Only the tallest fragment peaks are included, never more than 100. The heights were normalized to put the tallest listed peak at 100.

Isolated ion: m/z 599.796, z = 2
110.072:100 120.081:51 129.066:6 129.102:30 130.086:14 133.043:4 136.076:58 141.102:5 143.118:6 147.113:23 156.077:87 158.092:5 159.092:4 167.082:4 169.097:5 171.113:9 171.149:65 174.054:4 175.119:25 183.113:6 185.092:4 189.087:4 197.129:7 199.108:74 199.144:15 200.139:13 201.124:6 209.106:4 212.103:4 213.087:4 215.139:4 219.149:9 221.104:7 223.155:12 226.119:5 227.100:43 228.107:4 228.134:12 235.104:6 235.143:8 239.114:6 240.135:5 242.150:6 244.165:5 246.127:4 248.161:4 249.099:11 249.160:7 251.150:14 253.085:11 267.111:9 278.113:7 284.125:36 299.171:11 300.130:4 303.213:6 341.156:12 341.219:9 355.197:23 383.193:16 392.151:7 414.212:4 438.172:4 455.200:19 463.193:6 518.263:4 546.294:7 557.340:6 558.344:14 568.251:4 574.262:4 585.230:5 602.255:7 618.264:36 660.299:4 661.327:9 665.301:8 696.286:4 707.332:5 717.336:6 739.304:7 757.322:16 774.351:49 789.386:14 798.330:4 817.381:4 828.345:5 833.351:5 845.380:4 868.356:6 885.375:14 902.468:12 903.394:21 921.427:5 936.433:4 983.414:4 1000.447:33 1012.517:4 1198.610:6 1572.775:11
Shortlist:
- VVPEGVYNNAH: 99%
Bonds covered: 8 of 10
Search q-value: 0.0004
Measured neutral mass: 1197.577 Da
Termini: one end was not made by the enzyme
Fragment matches: imm H = 110.072, imm Y = 136.076, y1 = 156.077, a2 = 171.149, b2 = 199.144, internal PEG = 284.125, internal NNA = 300.130, y3 = 341.156, internal VPEG = 383.193, y4-17 = 438.172, y4 = 455.200, internal YNNA = 463.193, y5 = 618.264, internal PEGVYN = 660.299, y6 = 717.336, y7-17 = 757.322, y7 = 774.351, y8 = 903.394, y9-17 = 983.414, y9 = 1000.447

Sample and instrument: Species listed for the study: Spodoptera frugiperda and Trichoplusia ni. Sample details: strain: Sf21; material: cells; extract: tryptic peptides, high pH reversed-phase prefractionated; method: MaxQuant Andromeda peak list, HCD FTMS. Proteins were digested with trypsin. Charge deconvolution was applied to those fragments whose charge was readable.